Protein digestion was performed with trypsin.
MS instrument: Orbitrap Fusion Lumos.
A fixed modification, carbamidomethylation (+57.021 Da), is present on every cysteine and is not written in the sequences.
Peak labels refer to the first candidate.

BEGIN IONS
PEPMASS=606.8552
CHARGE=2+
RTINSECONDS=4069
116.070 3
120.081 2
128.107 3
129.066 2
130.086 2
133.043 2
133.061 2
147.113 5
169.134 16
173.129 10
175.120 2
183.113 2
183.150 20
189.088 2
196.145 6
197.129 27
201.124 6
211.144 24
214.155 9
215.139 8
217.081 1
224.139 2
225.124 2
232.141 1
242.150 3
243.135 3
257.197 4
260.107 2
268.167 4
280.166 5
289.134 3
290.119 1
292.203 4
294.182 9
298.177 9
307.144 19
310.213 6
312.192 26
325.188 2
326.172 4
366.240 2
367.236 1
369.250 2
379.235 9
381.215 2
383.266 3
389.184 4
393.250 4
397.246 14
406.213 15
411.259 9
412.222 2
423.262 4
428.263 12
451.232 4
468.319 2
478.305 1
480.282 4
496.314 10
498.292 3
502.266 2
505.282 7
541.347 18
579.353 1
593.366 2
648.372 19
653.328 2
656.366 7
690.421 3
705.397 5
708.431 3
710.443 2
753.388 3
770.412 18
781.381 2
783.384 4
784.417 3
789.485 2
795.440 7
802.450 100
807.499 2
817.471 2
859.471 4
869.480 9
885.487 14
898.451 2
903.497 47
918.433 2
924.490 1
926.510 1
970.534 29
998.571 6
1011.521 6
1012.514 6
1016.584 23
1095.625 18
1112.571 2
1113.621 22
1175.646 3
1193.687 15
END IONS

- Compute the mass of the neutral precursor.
  Using (m/z − 1.00728) × 2, the mass is 1211.696 Da.

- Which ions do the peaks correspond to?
  147.113 is y1 +K | 307.144 is y2 +C | 406.213 is y3 +V | 505.282 is y4 +V | 705.397 is y6 +VT | 802.450 is y7 +P | 903.497 is y8 +T | 1016.584 is y9 +L | 197.129 is b2 +VP | 310.213 is b3 +L | 411.259 is b4 +T | 708.431 is b7 +PVT | 807.499 is b8 +V | 130.086 is y1-NH3 | 289.134 is y2-H2O | 290.119 is y2-NH3 | 389.184 is y3-NH3 | 885.487 is y8-H2O | 998.571 is y9-H2O | 1095.625 is y10-H2O | 292.203 is b3-H2O | 393.250 is b4-H2O | 690.421 is b7-H2O | 789.485 is b8-H2O | 169.134 is a2 | 383.266 is a4 | 173.129 is int. VT-CO | 183.113 is int. VT-H2O | 183.150 is int. PL-CO | 201.124 is int. VT | 211.144 is int. PL | 215.139 is int. LT | 260.107 is int. VC | 280.166 is int. TPV-H2O | 294.182 is int. PLT-H2O | 298.177 is int. TPV | 312.192 is int. PLT | 397.246 is int. PVTV | 496.314 is int. PVTVV | 133.043 is immonium C(cam)

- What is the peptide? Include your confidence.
  VPLTPVTVVCK
Probability correct: 99%
Runners-up: n/a

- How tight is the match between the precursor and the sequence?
  That is an error of +0.9 ppm, since the calculated m/z is 606.8547.

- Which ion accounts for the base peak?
  You are looking at y7 at m/z 802.450, which corresponds to the last 7 residues (PVTVVCK), charge 1+.

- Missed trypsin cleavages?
  No missed sites.

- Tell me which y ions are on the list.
  y1, y2, y3, y4, y6, y7, y8 and y9.